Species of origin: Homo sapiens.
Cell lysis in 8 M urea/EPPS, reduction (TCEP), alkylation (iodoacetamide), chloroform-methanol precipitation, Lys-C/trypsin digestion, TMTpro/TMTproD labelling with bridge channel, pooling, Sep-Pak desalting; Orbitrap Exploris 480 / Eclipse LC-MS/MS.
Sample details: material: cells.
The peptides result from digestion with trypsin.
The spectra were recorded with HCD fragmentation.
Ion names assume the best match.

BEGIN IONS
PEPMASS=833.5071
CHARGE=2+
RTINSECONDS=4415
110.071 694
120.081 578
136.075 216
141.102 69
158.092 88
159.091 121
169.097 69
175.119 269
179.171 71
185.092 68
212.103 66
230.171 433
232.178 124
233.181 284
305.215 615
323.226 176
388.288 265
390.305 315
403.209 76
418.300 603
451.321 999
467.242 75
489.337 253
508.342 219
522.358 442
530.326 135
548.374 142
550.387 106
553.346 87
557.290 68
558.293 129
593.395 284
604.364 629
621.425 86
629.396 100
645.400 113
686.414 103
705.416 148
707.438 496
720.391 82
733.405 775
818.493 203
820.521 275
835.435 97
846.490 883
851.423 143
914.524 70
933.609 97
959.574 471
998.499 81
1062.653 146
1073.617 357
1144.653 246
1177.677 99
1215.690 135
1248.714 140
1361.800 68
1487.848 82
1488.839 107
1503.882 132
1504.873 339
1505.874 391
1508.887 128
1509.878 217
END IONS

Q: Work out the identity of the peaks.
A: 451.321 -> y1, 522.358 -> y2, 593.395 -> y3, 707.438 -> y4, 820.521 -> y5, 933.609 -> y6, 1062.653 -> y7, 1177.677 -> y8, 1248.714 -> y9, 418.300 -> b1, 489.337 -> b2, 604.364 -> b3, 733.405 -> b4, 846.490 -> b5, 959.574 -> b6, 1073.617 -> b7, 1144.653 -> b8, 1215.690 -> b9, 390.305 -> a1, 705.416 -> a4, 818.493 -> a5, 305.215 -> tag ion

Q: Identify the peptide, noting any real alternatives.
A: (tmtpro)-LADELINAAK(tmtpro) (confidence 99%)